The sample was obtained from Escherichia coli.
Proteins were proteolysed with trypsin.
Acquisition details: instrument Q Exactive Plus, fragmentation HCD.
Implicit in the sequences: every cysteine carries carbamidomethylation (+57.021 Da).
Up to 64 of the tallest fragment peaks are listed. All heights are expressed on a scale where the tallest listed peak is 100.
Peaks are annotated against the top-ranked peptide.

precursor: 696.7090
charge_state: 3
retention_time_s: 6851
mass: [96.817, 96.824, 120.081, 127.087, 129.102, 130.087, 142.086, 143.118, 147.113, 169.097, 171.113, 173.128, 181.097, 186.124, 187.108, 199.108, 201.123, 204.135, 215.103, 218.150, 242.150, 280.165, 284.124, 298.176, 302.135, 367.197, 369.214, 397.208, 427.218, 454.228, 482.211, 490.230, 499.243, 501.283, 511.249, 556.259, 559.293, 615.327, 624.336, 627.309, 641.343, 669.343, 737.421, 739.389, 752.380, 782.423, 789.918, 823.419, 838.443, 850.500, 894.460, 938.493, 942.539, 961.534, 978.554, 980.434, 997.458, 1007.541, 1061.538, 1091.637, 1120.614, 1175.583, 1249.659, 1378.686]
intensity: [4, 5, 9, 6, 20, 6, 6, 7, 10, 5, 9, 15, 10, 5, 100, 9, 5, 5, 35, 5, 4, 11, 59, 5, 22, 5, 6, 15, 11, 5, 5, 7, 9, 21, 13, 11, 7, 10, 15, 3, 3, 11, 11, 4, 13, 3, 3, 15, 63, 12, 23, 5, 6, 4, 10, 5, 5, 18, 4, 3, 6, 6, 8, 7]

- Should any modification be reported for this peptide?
  Negative.

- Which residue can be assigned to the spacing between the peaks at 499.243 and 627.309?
  Delta = 128.066; match: glutamine (Q) (residue mass 128.059).

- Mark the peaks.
  187.108: y2-NH3, 129.102: y1-H2O, 624.336: y6, 511.249: y5, 850.500: y8, 737.421: y7, 978.554: y9, 147.113: y1, 499.243: b5, 369.214: y7 2+, 130.087: y1-NH3, 997.458: b10, 367.197: y3, 204.135: y2, 980.434: b10-NH3, 454.228: y4, 186.124: y2-H2O, 961.534: y9-NH3, 627.309: b6, 1091.637: y10

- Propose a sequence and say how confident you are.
  QGELAQANNALQLLLGSYGK
Confidence: 0.99
Not ruled out: none found

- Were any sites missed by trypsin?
  Zero.

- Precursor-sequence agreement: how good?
  A theoretical m/z of 696.7076 puts the error at +1.9 ppm.

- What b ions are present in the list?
  b5, b6 and b10.

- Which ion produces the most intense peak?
  It is y2-NH3 at m/z 187.108: the last 2 residues (GK), charge 1+ after loss of ammonia.